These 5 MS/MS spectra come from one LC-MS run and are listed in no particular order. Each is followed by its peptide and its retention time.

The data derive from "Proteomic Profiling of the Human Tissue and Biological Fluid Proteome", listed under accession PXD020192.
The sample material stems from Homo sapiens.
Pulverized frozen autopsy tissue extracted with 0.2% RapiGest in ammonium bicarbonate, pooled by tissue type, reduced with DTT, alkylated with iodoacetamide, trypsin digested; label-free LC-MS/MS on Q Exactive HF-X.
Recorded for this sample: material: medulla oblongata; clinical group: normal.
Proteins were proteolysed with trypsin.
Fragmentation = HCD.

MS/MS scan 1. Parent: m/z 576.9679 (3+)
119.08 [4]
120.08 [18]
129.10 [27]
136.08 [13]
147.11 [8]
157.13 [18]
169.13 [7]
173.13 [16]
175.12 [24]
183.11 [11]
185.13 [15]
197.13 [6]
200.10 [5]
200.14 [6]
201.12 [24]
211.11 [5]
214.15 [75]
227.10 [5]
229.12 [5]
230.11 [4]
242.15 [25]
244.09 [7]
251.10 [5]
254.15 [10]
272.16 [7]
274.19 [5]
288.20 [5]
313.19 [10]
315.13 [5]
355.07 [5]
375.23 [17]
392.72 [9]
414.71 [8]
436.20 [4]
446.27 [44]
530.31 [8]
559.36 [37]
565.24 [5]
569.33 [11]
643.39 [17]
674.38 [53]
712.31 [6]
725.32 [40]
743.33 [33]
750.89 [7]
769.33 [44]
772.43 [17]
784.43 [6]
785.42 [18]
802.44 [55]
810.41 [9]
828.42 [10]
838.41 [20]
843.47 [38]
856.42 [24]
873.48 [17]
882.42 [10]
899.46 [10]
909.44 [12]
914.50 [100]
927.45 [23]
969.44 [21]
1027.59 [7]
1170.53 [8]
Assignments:
- y1 +R, 175.12
- y2 +V, 274.19
- y3 +T, 375.23
- y4 +A, 446.27
- y5 +L, 559.36
- y6 +D, 674.38
- y7 +Q, 802.44
- y8 +A, 873.48
- y13++, 750.89
- b2 +EV, 229.12
- b6, 743.33
- b7 +L, 856.42
- b8 +A, 927.45
- b10 +QD, 1170.53
- y7-H2O, 784.43
- y7-NH3, 785.42
- y7-H2O++, 392.72
- b2-H2O, 211.11
- b6-H2O, 725.32
- b7-H2O, 838.41
- b8-H2O, 909.44
- a2, 201.12
- a7, 828.42
- a8, 899.46
- internal-LA-CO, 157.13
- internal-LA, 185.13
- internal-AQ, 200.10
- internal-QD, 244.09
- internal-ATV-H2O, 254.15
- internal-ATV, 272.16
- internal-LAQ, 313.19
- internal-AQD, 315.13
First choice: EVERDNLAQDLATVR
How sure: confident
Retention time: 51.7 min

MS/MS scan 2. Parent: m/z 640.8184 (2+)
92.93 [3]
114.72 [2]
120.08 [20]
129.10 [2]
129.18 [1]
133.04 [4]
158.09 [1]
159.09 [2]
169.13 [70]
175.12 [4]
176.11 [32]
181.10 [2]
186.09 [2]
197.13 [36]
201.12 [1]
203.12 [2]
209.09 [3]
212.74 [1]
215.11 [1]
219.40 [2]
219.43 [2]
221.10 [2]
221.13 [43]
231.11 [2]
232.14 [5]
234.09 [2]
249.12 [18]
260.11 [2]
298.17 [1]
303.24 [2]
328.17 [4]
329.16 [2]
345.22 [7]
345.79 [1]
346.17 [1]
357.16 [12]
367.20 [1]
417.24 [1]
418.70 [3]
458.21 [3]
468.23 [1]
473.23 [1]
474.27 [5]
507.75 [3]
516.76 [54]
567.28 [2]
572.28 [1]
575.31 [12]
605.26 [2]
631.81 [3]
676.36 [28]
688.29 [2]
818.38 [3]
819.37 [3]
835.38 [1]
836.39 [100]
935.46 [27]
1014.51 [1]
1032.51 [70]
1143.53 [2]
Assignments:
- y1 +R, 175.12
- y2 +G, 232.14
- y3 +L, 345.22
- y4 +E, 474.27
- y5 +T, 575.31
- y6 +T, 676.36
- y7 +C[+57.0215], 836.39
- y7++, 418.70
- y8 +V, 935.46
- y8++, 468.23
- y9 +P, 1032.51
- y9++, 516.76
- y10++ +T, 567.28
- b2 +FT, 249.12
- b3 +P, 346.17
- y1-NH3, 158.09
- y2-NH3, 215.11
- y7-H2O, 818.38
- y7-NH3, 819.37
- y9-H2O, 1014.51
- y9-H2O++, 507.75
- b2-H2O, 231.11
- b3-H2O, 328.17
- a2, 221.13
- prec-H2O++, 631.81
- internal-PV-CO, 169.13
- internal-PV, 197.13
- internal-VC[+57.0215], 260.11
- internal-TPV, 298.17
- internal-PVC[+57.0215], 357.16
- internal-TPVC[+57.0215], 458.21
- internal-PVC[+57.0215]TTE, 688.29
- imm F, 120.08
- imm C(cam), 133.04
First choice: FTPVC[+57.0215]TTELGR
How sure: confident
Retention time: 42.3 min

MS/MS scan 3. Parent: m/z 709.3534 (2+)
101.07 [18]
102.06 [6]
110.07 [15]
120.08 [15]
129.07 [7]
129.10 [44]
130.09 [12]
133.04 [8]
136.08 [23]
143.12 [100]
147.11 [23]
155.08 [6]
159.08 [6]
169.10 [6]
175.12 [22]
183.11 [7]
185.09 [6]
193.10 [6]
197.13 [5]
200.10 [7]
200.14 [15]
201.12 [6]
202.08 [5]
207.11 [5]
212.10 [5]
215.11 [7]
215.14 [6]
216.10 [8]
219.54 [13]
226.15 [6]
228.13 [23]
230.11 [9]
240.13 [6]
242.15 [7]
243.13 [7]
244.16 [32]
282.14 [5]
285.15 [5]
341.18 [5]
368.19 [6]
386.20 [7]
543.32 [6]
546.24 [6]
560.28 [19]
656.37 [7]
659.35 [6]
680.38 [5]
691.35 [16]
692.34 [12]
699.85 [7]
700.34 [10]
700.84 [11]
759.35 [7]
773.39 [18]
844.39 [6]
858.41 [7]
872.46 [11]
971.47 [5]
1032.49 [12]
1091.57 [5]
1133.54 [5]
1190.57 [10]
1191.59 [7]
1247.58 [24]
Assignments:
- y1 +K, 147.11
- y2 +P, 244.16
- y5 +GC[+57.0215]V, 560.28
- y6 +V, 659.35
- y7 +N, 773.39
- y8 +V, 872.46
- y9 +C[+57.0215], 1032.49
- y10 +T, 1133.54
- y11 +G, 1190.57
- y12 +G, 1247.58
- b2 +[+57.0215]-LG, 228.13
- b3 +G, 285.15
- b4 +T, 386.20
- b5 +C[+57.0215], 546.24
- b7 +VN, 759.35
- b8 +V, 858.41
- y1-H2O, 129.10
- y1-NH3, 130.09
- y2-H2O, 226.15
- b4-H2O, 368.19
- a1, 143.12
- a2, 200.14
- prec-H2O++, 700.34
- prec-NH3++, 700.84
- internal-GT, 159.08
- internal-VP, 197.13
- internal-GGT, 216.10
- imm C(cam), 133.04
First choice: [+57.0215]-LGGTC[+57.0215]VNVGC[+57.0215]VPK
How sure: probable
Retention time: 39.1 min

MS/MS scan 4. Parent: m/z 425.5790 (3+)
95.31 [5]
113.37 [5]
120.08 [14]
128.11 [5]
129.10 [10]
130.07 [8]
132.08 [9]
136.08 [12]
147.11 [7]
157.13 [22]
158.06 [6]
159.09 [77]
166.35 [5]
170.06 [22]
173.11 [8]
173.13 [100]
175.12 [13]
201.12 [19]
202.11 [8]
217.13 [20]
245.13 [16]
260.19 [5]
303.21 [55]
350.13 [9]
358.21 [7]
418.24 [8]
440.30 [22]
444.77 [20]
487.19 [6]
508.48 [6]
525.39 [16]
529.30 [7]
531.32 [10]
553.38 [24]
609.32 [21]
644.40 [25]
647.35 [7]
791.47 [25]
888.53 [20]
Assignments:
- y1 +R, 175.12
- y2 +K, 303.21
- y3 +D, 418.24
- y4 +I, 531.32
- y5 +L, 644.40
- y6 +F, 791.47
- y7 +P, 888.53
- y7++, 444.77
- b2 +SL, 201.12
- a2, 173.13
- internal-PF-CO, 217.13
- internal-PF, 245.13
- internal-PFL, 358.21
- imm F, 120.08
- imm W, 159.09
First choice: SLWPFLIDKR
How sure: confident
Retention time: 79.3 min

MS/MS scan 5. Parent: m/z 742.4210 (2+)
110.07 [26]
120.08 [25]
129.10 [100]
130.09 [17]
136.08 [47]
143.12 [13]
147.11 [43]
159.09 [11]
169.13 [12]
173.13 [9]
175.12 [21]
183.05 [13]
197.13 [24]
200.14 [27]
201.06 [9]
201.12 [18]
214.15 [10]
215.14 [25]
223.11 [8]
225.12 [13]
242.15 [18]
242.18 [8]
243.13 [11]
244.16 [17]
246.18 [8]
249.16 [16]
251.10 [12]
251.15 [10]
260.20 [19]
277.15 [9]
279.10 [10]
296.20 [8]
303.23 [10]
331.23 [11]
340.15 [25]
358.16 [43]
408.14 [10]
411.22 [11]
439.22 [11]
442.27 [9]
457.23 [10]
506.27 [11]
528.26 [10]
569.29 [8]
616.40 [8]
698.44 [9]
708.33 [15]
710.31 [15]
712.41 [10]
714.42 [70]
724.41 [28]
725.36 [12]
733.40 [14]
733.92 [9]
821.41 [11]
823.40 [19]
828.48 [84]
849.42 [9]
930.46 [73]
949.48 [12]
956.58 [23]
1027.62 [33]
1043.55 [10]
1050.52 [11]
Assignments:
- y1 +K, 147.11
- y2 +L, 260.20
- y3 +A, 331.23
- y6 +LTA, 616.40
- y8 +PD, 828.48
- y9 +K, 956.58
- y10 +A, 1027.62
- b2 +EL, 243.13
- b3 +D, 358.16
- b4 +V, 457.23
- b5 +A, 528.26
- y1-H2O, 129.10
- y1-NH3, 130.09
- y2-H2O, 242.18
- b2-H2O, 225.12
- b3-H2O, 340.15
- b4-H2O, 439.22
- a2, 215.14
- prec-NH3++, 733.92
- internal-PDLTAA, 569.29
First choice: ELDVAKPDLTAALK
How sure: confident
Retention time: 55.8 min